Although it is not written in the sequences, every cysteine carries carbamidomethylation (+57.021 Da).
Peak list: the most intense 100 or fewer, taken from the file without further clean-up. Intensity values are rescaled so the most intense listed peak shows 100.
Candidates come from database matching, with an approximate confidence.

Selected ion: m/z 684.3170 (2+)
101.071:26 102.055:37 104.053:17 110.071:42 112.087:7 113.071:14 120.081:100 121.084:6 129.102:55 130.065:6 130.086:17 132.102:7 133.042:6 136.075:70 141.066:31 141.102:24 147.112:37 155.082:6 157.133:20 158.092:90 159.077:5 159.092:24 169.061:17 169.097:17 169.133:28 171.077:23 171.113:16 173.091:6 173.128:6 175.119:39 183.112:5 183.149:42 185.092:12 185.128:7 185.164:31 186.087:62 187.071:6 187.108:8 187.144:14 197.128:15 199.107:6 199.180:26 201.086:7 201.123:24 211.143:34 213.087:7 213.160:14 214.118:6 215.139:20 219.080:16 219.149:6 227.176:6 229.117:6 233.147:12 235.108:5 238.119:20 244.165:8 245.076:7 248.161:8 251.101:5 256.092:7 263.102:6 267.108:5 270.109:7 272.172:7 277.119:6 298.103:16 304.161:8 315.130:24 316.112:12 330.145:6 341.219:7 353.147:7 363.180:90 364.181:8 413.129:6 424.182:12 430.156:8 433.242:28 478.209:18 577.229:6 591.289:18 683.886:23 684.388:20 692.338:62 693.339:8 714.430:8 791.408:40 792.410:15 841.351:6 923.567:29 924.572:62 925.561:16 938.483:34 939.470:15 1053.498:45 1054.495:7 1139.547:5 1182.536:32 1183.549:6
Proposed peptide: NAEDFVTIDGMR (0.99)
Mods: none | Formula: C57H90N16O21S | Precursor mass error: +0.5 ppm | Backbone bonds with an ion: 9 of 11 | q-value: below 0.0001 | From protein: AMP-dependent synthetase/ligase domain-containing protein (PANT1444_LOCUS4087, A0A7S0E8W3) | Position in protein: 532-543 | Organism: Phaeocystis antarctica | Observed mass: 1366.619 Da
Assigned peaks:
mz,ion
175.119,y1+
363.180,y3+
478.209,y4+
591.289,y5+
692.338,y6+
791.408,y7+
938.483,y8+
1053.498,y9+
1182.536,y10+
186.087,b2+
315.130,b3+
430.156,b4+
577.229,b5+
169.061,b2-NH3+
298.103,b3-NH3+
413.129,b4-NH3+
158.092,a2+
316.112,int. AED
102.055,Imm-E
104.053,Imm-M
112.087,Imm-R-NH3
120.081,Imm-F
121.084,Imm-F isotope
364.181,y3+ isotope
693.339,y6+ isotope
792.410,y7+ isotope
1054.495,y9+ isotope
1183.549,y10+ isotope

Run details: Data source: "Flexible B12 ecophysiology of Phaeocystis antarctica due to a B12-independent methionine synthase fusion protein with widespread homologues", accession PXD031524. This sample is of Phaeocystis antarctica origin. The proteins underwent trypsin digestion. Acquired on Q Exactive.